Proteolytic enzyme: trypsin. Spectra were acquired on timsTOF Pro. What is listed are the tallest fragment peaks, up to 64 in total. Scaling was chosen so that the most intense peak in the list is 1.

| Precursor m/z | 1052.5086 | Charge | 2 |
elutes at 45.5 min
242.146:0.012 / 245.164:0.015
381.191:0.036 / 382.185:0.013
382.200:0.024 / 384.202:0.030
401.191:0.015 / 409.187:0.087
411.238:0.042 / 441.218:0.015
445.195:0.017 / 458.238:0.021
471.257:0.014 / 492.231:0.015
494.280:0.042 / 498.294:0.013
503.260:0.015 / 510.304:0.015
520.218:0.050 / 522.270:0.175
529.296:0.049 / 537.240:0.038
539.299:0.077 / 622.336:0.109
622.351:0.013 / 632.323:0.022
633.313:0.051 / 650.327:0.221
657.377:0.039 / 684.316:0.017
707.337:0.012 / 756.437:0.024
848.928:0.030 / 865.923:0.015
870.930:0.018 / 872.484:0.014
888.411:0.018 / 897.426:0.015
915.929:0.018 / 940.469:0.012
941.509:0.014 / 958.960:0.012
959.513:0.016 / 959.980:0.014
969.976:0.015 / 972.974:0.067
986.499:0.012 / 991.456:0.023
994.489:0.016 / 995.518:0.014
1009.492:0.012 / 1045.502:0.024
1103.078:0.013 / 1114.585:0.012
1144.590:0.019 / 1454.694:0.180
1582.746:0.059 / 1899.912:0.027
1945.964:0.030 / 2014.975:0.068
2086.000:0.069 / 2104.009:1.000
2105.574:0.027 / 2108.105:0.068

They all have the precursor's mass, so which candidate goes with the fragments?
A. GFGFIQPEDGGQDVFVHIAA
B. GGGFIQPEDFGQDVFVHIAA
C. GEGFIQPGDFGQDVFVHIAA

A: GFGFIQPEDGGQDVFVHIAA. Series b and y, matched ions: 13 for A, 6 for B and 6 for C.

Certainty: 99%
Marked peaks:
mz,ion
411.238,y4
510.304,y5
657.377,y6
756.437,y7
1454.694,y14
1582.746,y15
1899.912,y18
409.187,b4
522.270,b5
650.327,b6
991.456,b9
915.929,b17^2+
2014.975,b19
632.323,b6-H2O
633.313,b6-NH3
381.191,a4
494.280,a5
622.336,a6
2104.009,parent
384.202,internal FVH